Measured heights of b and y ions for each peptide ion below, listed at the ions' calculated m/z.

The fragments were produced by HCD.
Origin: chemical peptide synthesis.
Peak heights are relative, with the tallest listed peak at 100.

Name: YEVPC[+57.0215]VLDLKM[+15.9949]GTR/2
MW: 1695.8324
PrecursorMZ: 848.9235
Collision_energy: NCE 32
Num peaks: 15
175.119 6 y(1)
293.113 76 b(2)
333.188 5 y(3)
392.182 5 b(3)
480.223 5 y(4)
604.810 8 y(10)^2+
608.318 8 y(5)
653.336 100 y(11)^2+
702.871 14 y(12)^2+
721.403 12 y(6)
836.429 14 y(7)
949.514 19 y(8)
1048.582 13 y(9)
1208.613 7 y(10)
1305.665 39 y(11)

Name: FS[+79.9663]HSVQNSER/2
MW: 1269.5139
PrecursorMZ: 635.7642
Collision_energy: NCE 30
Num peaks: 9
175.119 12 y(1)
391.194 5 y(3)
478.731 50 y(8)^2+
505.237 18 y(4)
562.230 3 y(9)^2+
633.295 35 y(5)
732.363 36 y(6)
819.396 100 y(7)
956.454 3 y(8)

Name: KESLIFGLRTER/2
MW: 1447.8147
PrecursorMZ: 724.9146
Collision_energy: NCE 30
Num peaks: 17
175.119 95 y(1)
258.145 10 b(2)
304.162 4 y(2)
405.209 11 y(3)
458.261 10 b(4)
496.288 5 y(8)^2+
552.830 5 y(9)^2+
561.310 4 y(4)
571.345 9 b(5)
596.346 100 y(10)^2+
660.867 19 y(11)^2+
718.413 5 b(6)
731.416 11 y(6)
878.484 20 y(7)
991.568 11 y(8)
1191.684 7 y(10)
1274.710 30 b(11)